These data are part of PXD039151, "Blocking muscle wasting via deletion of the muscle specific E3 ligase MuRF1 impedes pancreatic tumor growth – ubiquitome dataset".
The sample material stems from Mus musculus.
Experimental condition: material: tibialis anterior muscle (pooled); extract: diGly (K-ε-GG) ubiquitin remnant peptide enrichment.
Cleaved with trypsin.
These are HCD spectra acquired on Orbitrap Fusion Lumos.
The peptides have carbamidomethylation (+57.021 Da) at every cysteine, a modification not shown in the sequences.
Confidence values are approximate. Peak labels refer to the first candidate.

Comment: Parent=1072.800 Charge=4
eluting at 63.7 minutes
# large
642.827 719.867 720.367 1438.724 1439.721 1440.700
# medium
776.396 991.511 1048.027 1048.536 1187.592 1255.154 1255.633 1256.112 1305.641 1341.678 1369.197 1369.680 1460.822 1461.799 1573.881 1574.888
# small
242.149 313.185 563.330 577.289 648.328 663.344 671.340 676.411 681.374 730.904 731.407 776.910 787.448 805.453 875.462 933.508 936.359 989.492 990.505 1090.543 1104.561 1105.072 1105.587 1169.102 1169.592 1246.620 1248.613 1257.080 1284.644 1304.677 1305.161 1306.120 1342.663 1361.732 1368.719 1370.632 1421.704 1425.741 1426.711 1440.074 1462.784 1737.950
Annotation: 242.149 -> b2+ | 313.185 -> b3+ | 563.330 -> b5+ | 577.289 -> y5+ | 642.827 -> y12++ | 648.328 -> y6+ | 671.340 -> y13++ | 676.411 -> b6+ | 681.374 -> b12++ | 719.867 -> y14++ | 720.367 -> y14++ iso1 | 730.904 -> b13++ | 731.407 -> b13++ iso1 | 776.396 -> y7+ | 787.448 -> b14++ | 805.453 -> b7+ | 875.462 -> y8+ | 933.508 -> b16++ | 989.492 -> y9+ | 991.511 -> b9+ | 1048.536 -> b18++ | 1090.543 -> y10+ | 1105.072 -> b19++ | 1169.592 -> b20++ | 1187.592 -> y11+ | 1246.620 -> b22-H2O++ | 1255.633 -> b22++ | 1284.644 -> y12+ | 1305.161 -> b23++ | 1341.678 -> y13+ | 1361.732 -> b12+ | 1369.197 -> b24++ | 1421.704 -> y14-NH3+ | 1425.741 -> b25++ | 1438.724 -> y14+ | 1439.721 -> y14+ iso1 | 1460.822 -> b13+ | 1573.881 -> b14+ | 1574.888 -> b14+ iso1
Candidates, best first: {"LQAIHLEGEKEIVIYQ(deam)DDLEGDVQIPGPPTNVQASEVSR": "80%", "LQAIHLEGEKEIVIYQDDLEGDVQIPGPPTNVQASEVSR isolated at M+1": "10%"}
Protein's organism: Mus musculus
Precursor neutral mass: 4287.171 Da